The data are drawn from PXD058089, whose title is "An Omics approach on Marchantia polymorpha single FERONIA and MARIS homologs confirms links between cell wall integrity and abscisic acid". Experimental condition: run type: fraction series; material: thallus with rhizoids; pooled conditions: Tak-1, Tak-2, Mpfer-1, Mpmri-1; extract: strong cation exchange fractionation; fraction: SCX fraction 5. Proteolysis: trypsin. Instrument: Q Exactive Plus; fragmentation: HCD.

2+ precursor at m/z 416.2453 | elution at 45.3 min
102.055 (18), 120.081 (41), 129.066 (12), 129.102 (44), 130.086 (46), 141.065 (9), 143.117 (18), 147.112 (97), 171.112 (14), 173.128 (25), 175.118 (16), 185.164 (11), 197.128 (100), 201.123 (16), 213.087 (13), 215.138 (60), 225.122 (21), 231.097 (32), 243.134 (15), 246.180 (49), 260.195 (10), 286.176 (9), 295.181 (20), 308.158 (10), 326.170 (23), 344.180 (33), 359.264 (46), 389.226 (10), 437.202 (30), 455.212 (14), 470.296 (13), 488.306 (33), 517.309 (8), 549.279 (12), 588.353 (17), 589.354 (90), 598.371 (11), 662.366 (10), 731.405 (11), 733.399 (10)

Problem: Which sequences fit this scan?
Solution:
#1 ELTELVK - near certain

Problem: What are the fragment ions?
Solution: 147.112 y1; 589.354 y5; 215.138 a2; 246.180 y2; 130.086 y1-NH3; 359.264 y3; 129.102 y1-H2O; 488.306 y4; 344.180 b3; 231.097 TE internal; 326.170 b3-H2O; 225.122 b2-H2O; 295.181 y5²⁺; 102.055 a1; 243.134 b2; 455.212 b4-H2O; 470.296 y4-H2O; 213.087 TE-H2O internal; 286.176 y5-H2O²⁺

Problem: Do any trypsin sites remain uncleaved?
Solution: No missed sites.